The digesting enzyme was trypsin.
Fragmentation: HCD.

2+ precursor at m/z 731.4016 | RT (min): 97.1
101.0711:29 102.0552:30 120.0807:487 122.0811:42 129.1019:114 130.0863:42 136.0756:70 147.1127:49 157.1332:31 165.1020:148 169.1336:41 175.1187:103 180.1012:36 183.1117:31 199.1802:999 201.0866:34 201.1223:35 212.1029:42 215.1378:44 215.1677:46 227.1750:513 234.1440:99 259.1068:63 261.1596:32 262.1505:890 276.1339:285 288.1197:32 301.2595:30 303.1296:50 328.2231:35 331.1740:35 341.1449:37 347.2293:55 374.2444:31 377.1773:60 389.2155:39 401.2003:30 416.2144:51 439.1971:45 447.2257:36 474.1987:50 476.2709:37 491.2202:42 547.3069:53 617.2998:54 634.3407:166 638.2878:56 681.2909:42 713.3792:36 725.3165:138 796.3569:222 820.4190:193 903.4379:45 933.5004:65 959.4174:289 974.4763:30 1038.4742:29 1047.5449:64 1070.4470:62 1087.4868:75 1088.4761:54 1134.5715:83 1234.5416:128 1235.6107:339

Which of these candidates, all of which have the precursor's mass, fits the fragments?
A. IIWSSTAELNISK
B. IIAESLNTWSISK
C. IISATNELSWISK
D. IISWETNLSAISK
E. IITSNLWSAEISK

Option E: IITSNLWSAEISK.

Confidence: almost certain, 99%
Fragment matches: y1 = 147.1127; y2 = 234.1440; y3 = 347.2293; y4 = 476.2709; y5 = 547.3069; y6 = 634.3407; y7 = 820.4190; y8 = 933.5004; y9 = 1047.5449; y10 = 1134.5715; b2 = 227.1750; b3 = 328.2231; y1-H2O = 129.1019; y1-NH3 = 130.0863; a2 = 199.1802; internal-SAE = 288.1197; internal-TSN = 303.1296; internal-SAEI = 401.2003; internal-ITSN = 416.2144; internal-WSAE = 474.1987; imm. E = 102.0552